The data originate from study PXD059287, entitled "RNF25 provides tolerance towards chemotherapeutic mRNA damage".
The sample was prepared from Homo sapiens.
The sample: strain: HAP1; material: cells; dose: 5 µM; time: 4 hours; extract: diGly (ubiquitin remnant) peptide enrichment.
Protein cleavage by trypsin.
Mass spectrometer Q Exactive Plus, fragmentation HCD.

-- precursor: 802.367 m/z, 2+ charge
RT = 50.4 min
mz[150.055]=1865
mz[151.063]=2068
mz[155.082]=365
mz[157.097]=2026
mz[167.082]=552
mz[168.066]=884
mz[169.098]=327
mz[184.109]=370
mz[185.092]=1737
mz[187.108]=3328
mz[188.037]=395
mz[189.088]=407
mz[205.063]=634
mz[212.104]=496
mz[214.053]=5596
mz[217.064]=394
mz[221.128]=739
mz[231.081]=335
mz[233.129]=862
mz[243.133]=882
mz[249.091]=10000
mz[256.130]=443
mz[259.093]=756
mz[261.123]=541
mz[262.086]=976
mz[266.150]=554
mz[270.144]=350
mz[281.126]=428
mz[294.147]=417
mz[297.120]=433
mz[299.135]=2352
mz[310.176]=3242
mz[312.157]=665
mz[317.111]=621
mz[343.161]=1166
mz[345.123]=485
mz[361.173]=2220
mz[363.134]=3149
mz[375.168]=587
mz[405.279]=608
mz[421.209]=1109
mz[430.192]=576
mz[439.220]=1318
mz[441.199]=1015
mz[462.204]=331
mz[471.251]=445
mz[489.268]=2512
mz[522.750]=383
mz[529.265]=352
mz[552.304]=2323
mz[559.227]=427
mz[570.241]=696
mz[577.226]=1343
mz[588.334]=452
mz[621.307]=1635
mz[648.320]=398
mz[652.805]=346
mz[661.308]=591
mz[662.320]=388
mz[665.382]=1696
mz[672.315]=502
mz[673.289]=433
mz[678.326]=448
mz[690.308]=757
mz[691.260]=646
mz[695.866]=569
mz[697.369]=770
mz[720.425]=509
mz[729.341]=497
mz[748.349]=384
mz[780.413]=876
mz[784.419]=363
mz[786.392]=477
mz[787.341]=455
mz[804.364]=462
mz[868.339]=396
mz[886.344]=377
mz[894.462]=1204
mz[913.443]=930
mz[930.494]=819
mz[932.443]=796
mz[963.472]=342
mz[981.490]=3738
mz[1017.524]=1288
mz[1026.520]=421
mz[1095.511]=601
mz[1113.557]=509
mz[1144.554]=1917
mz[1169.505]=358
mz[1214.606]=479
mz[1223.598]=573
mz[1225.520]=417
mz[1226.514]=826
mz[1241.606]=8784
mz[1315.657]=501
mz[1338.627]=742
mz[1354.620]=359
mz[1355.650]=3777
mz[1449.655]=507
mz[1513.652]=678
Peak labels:
y2 310.176
y3 439.220
y4 552.304
y5 665.382
y6 780.413
y7 894.462
y8 981.490
y9 1144.554
y10 1241.606
y10++ 621.307
y11 1355.650
y11++ 678.326
b2 249.091
b3 363.134
y3-H2O 421.209
y8-H2O 963.472
y10-H2O 1223.598
y11-NH3 1338.627
b2-CH4SO 185.092
b2-H2O 231.081
b3-CH4SO 299.135
b3-H2O 345.123
internal NP-CO 184.109
internal NP 212.104
internal PY-CO 233.129
internal LE 243.133
internal PY 261.123
internal M[Oxidation]N 262.086
internal SND 317.111
internal NDI 343.161
internal NPY 375.168
internal SNDI 430.192
internal PYSND 577.226
internal PYSNDI 690.308
Potential peptides:
* TM[Oxidation]NPYSNDILEYK [99%]
Formula: C70H106N16O25S | Bond coverage: 10 of 12 | Protein match: Centrosomal protein of 41 kDa (CEP41, Q9BYV8) | Residues: 203-215 | Taxon: Homo sapiens | Precursor neutral mass: 1602.719 Da